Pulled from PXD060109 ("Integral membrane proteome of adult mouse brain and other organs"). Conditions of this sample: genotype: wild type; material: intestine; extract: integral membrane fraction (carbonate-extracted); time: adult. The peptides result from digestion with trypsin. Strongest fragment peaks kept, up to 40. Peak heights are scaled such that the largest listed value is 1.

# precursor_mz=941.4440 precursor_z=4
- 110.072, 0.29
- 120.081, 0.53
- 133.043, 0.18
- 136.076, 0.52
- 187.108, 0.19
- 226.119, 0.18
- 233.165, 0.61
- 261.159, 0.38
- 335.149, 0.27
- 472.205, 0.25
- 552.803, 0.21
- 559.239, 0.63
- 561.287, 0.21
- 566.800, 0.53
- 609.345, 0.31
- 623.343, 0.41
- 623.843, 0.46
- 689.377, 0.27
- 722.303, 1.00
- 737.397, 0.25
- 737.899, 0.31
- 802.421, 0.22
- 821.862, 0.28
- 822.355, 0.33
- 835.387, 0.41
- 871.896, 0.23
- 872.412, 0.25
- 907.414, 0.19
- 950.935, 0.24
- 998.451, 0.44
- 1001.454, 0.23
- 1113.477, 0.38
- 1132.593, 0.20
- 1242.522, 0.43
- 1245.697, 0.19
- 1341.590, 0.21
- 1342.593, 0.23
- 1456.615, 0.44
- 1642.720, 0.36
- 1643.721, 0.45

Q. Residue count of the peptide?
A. Residue count: 31.

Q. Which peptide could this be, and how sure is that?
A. LFYHKPQFAILDEC[+57.0215]TSAVSVDVEDYIYSHC[+57.0215]R
Confidence in the match: confident, 99%

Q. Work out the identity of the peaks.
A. 110.072 imm(H) | 120.081 imm(F) | 133.043 imm(C(cam)) | 136.076 imm(Y) | 187.108 internal-VS | 226.119 internal-PQ | 233.165 a2 | 261.159 b2 | 335.149 y2 | 472.205 y3 | 559.239 y4 | 561.287 b4 | 566.800 b9++ | 623.343 b10++ | 623.843 b10++ 13C | 689.377 b5 | 722.303 y5 | 737.397 b12++ | 737.899 b12++ 13C | 821.862 y13++ | 835.387 y6 | 998.451 y7 | 1113.477 y8 | 1132.593 b9 | 1242.522 y9 | 1341.590 y10 | 1342.593 y23-H2O++ | 1456.615 y11 | 1642.720 y13 | 1643.721 y13 13C

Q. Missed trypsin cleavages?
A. None were missed.

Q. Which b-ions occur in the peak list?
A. b2, b4, b5, b9, b10 and b12.